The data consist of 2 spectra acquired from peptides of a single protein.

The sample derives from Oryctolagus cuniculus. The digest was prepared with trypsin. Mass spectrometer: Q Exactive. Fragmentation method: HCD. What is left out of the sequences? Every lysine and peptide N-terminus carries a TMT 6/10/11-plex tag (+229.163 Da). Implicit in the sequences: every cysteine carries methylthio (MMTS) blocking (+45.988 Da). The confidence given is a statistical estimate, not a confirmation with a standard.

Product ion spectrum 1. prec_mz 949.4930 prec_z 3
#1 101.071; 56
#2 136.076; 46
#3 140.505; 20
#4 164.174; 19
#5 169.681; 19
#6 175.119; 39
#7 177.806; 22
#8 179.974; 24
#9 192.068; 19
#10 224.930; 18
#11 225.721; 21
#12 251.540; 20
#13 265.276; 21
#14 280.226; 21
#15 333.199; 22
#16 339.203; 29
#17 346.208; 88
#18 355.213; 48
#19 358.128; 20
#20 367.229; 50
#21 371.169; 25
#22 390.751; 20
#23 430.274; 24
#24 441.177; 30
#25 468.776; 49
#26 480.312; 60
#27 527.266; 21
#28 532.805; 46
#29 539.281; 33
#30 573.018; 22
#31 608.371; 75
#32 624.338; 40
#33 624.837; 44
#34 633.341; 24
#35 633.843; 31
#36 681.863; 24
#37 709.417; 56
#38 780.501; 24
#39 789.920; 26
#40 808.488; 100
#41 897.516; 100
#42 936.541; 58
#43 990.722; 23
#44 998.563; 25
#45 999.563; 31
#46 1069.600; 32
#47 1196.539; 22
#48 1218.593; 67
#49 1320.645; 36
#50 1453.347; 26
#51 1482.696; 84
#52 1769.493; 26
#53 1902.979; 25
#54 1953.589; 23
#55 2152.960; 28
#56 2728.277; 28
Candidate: HLQTVQQNSVYTCATPLQEALAR, probability 99%
Fragment annotation:
imm Q 101.071
imm Y 136.076
y1 175.119
internal-PLQ 339.203
b4-H2O++ 346.208
b4++ 355.213
b1 367.229
internal-QQN 371.169
y4 430.274
b6++ 468.776
b2 480.312
b7++ 532.805
internal-PLQEA 539.281
b3 608.371
b9-H2O++ 624.338
b9-H2O++ 13C 624.837
b9++ 633.341
b9++ 13C 633.843
b4 709.417
b5 808.488
y8 897.516
b6 936.541
y9 998.563
y9 13C 999.563
y10 1069.600
y11 1218.593
y13 1482.696

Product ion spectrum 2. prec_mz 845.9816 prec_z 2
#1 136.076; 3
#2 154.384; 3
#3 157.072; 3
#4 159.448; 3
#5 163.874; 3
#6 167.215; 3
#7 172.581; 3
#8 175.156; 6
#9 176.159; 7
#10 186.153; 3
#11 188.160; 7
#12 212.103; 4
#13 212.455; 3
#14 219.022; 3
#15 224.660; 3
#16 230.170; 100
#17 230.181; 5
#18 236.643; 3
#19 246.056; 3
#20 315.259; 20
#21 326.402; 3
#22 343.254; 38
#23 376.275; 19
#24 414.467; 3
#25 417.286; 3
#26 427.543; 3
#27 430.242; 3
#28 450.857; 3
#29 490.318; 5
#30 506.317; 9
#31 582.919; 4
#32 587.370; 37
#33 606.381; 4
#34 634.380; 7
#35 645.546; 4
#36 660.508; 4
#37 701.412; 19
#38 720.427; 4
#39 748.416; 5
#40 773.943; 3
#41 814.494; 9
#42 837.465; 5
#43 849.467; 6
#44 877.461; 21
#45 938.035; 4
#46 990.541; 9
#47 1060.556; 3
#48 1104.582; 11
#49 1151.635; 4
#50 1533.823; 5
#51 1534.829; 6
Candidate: LYQNEINPNK, probability 99%
Fragment annotation:
imm Y 136.076
internal-NP 212.103
cleaved tag 230.170
a1 315.259
b1 343.254
y1 376.275
y2 490.318
b2 506.317
y3 587.370
a3 606.381
b3 634.380
y4 701.412
a4 720.427
b4 748.416
y5 814.494
precursor-NH3++ 837.465
a5 849.467
b5 877.461
b6 990.541
b7 1104.582

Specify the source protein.
Kynurenine--oxoglutarate transaminase 3 (KYAT3, A0A5F9CC31).

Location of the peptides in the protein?
LYQNEINPNK (117-126), HLQTVQQNSVYTCATPLQEALAR (301-323).

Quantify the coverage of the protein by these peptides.
Together they cover 33 out of 470 residues (7%).